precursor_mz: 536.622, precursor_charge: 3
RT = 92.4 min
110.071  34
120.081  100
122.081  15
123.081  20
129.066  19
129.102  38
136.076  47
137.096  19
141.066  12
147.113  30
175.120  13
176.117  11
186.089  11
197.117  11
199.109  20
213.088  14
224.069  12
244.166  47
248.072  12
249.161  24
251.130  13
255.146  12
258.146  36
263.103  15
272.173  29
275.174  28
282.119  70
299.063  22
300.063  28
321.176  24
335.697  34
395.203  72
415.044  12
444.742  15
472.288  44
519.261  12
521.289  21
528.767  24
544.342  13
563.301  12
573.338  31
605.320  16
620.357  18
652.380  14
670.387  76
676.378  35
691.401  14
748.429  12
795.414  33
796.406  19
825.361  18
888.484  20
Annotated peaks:
y1 +R: 175.120
y2 +P: 272.173
y4 +SI: 472.288
y5 +T: 573.338
y6 +P: 670.387
y6^2+: 335.697
b2 +(cam)-SH: 282.119
b3 +I: 395.203
b6 +PLA: 676.378
y2-NH3: 255.146
y6-H2O: 652.380
internal-PT: 199.109
internal-DP: 213.088
internal-FD: 263.103
imm(H): 110.071
imm(F): 120.081
Proposed peptide: (cam)-SHIPLAFDPTSIPR
Match confidence: 0.55
Alternative assignments: SH(cam)IPLAFDPTSIPR 0.20; none of these 0.25
These differ only in where the modification sits.
Observed mass: 1606.844 Da

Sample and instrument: enzyme=trypsin. How were the ions fragmented? By HCD.